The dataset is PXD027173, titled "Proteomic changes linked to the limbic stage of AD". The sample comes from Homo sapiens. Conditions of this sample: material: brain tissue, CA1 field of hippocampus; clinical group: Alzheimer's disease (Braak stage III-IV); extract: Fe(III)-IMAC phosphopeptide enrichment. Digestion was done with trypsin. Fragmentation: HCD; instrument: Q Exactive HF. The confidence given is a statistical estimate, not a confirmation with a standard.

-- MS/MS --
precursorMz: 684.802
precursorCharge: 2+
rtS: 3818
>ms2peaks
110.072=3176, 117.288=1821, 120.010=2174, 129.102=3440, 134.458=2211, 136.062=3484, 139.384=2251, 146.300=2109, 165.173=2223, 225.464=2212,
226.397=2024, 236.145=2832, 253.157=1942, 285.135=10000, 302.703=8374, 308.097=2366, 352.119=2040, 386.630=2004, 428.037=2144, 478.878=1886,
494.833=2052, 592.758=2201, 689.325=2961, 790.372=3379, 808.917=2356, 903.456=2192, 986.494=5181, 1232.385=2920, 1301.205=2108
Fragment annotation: y5 (689.325); y6 (790.372); y7 (903.456); b2 (285.135); y8-H3PO4 (986.494); imm. H (110.072)
Likeliest peptide: FHT(ph)ITTSYYR
How sure: fairly confident, 90%
Modifications: phosphorylation on T3
Monoisotopic mass: 1367.5911 Da
Backbone bonds with an ion: 4 of 9
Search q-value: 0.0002